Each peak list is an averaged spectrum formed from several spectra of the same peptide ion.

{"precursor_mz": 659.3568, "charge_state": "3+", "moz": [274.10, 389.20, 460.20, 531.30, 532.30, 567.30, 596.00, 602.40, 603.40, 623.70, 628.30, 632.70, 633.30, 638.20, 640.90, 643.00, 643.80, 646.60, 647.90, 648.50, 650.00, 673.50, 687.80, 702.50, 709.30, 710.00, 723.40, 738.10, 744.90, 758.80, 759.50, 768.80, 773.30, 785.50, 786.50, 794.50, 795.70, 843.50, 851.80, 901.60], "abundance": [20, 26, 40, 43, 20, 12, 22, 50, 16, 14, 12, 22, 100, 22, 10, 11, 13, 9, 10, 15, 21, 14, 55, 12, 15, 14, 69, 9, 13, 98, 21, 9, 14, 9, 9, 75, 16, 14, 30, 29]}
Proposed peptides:
#1 GAANHLEVLEVGIAAAADVR, 90%
Modified residues: none
Calculated mass: 1975.0487 Da
Taxon: Schizosaccharomyces pombe
Stretches of unproven order: G1-V11
What each peak is:
758.80: b16(2+)
794.50: b17(2+)
723.40: b15(2+)
687.80: b14(2+)
602.40: y6
531.30: y5
460.20: y4
851.80: b18(2+)
901.60: b19(2+)
389.20: y3
596.00: b12(2+)
274.10: y2
532.30: y5 13C
603.40: y6 13C
843.50: y9
673.50: y7
567.30: b11(2+)
786.50: y8
785.50: b17-H2O(2+)

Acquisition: Source species: Schizosaccharomyces pombe. Fragmentation type: CID. Low-resolution MS/MS; allow 0.5 m/z on fragment masses.